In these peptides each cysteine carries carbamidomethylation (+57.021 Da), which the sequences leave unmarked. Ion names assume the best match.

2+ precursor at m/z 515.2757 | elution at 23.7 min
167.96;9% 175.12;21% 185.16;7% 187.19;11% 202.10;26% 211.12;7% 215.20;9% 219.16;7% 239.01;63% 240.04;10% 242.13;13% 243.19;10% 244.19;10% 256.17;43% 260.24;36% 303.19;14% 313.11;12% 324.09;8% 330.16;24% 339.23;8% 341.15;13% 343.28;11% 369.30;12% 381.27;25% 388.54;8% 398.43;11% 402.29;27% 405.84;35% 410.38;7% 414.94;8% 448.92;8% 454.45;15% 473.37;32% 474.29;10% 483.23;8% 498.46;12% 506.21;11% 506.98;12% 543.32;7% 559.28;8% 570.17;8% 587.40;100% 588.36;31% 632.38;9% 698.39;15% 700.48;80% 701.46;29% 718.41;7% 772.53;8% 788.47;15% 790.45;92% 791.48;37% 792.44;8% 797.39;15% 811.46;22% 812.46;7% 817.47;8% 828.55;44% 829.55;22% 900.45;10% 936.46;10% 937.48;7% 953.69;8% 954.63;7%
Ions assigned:
- y1, 175.12
- b2-NH3, 185.16
- b2, 202.10
- y2, 303.19
- b3-NH3, 313.11
- b3, 330.16
- y3, 402.29
- y7(2+), 414.94
- y4, 473.37
- y4 isotope, 474.29
- p-H2O(2+), 506.21
- y5, 587.40
- y5 isotope, 588.36
- y6, 700.48
- y6 isotope, 701.46
- y7-NH3, 811.46
- y7-NH3 isotope, 812.46
- y7, 828.55
- y7 isotope, 829.55
Rank 1: SNQLNAVQR (confident)
Mods: none
Molecular formula: C41H72N16O15
Intensity explained: 43%
Bonds covered: 7 of 8
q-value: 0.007
Observed mass: 1028.537 Da

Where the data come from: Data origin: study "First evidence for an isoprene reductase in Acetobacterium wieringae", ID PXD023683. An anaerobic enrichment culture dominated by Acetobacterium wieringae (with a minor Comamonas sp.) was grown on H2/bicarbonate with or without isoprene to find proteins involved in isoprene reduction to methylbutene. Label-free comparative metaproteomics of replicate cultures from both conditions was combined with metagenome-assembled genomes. Sample conditions: organism: enrichment culture (Acetobacterium wieringae and Comamonas sp.); material: cells; medium: H2/bicarbonate minimal medium; treatment: isoprene; time: 10 days. Proteins were proteolysed with trypsin. Setup: Orbitrap Fusion Lumos, HCD. Fragment masses are of low resolution, good to about 0.5 m/z.